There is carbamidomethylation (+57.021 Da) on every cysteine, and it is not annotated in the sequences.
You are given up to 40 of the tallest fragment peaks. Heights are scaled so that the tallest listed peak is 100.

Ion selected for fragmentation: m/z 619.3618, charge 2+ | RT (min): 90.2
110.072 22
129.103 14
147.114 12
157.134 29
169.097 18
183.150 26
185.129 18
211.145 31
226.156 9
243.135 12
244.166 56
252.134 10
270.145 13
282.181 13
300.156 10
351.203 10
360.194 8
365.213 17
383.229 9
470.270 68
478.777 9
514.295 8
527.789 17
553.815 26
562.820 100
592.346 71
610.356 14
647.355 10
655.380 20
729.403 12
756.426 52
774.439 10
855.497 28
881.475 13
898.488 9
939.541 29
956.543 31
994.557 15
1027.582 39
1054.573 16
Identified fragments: 129.103 [y1-H2O]; 147.114 [y1]; 169.097 [internal-PA]; 183.150 [a2]; 211.145 [b2]; 226.156 [y2-H2O]; 244.166 [y2]; 252.134 [internal-PAT-H2O]; 270.145 [internal-PAT]; 282.181 [b3]; 383.229 [b4]; 478.777 [y9^2]; 514.295 [y10^2]; 553.815 [y11-H2O^2]; 562.820 [y11^2]; 610.356 [prec-H2O^2]; 655.380 [y6]; 756.426 [y7]; 855.497 [y8]; 956.543 [y9]; 994.557 [b10]; 1027.582 [y10]
Top candidate: LPATVTGKPEPK
Conf.: 99%
Mods: none
Matched intensity: 59%
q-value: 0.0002
Source protein: Titin (TTN, Q8WZ42)
Residues whose order the peaks leave open: G7-E10

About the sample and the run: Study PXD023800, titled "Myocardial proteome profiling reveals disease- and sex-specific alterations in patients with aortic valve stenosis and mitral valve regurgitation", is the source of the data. The analysed material came from Homo sapiens. Left ventricular myocardial biopsies from patients with aortic valve stenosis, mitral valve regurgitation and healthy donor hearts were profiled by label-free proteomics to find disease- and sex-specific protein changes. Individual samples were measured on an Orbitrap Fusion, and a pooled reference peptide mix from all groups was measured on a Q Exactive HF-X. Sample details: run type: pooled QC; method: Q Exactive HF-X, label-free data-dependent acquisition, unfractionated. The protease used was trypsin. How were the ions fragmented? By HCD.